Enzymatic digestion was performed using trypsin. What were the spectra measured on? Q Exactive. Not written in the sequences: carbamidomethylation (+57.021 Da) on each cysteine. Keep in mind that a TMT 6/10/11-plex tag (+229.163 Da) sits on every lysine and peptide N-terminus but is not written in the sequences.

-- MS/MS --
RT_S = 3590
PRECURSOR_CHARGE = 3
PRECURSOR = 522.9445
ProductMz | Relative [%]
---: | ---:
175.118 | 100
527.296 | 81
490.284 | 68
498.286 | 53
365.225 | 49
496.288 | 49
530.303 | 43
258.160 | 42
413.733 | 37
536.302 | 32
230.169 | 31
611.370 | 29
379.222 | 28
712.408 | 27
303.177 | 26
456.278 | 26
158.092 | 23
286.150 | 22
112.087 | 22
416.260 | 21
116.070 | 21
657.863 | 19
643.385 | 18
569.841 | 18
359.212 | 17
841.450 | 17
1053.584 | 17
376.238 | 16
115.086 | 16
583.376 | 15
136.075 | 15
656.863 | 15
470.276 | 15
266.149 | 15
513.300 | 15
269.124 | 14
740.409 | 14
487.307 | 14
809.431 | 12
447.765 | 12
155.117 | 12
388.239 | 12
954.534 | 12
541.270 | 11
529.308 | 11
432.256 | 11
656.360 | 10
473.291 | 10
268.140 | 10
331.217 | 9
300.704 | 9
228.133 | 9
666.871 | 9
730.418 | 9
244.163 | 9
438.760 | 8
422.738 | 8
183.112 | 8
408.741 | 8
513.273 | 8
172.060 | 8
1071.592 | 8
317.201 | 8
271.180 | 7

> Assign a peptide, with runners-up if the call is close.
ERLES[+79.9663]LNIQR
Confidence in the match: high
Next best: nothing close

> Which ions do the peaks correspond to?
112.087 = R-NH3 immonium, 158.092 = y1-NH3+, 175.118 = y1+, 228.133 = internal-LN, 230.169 = whole tag, 258.160 = b2++, 286.150 = y2-NH3+, 303.177 = y2+, 331.217 = a1+, 359.212 = b1+, 379.222 = b4++, 413.733 = b5-H3PO4++, 416.260 = y3+, 470.276 = b6-H3PO4++, 490.284 = prec-H3PO4+++, 498.286 = b2-NH3+, 513.273 = y4-NH3+, 527.296 = b7-H3PO4++, 530.303 = y4+, 611.370 = b3-NH3+, 643.385 = y5+, 712.408 = y6-H3PO4+, 740.409 = b4-NH3+, 841.450 = y7-H3PO4+, 954.534 = y8-H3PO4+, 1053.584 = b7-H3PO4+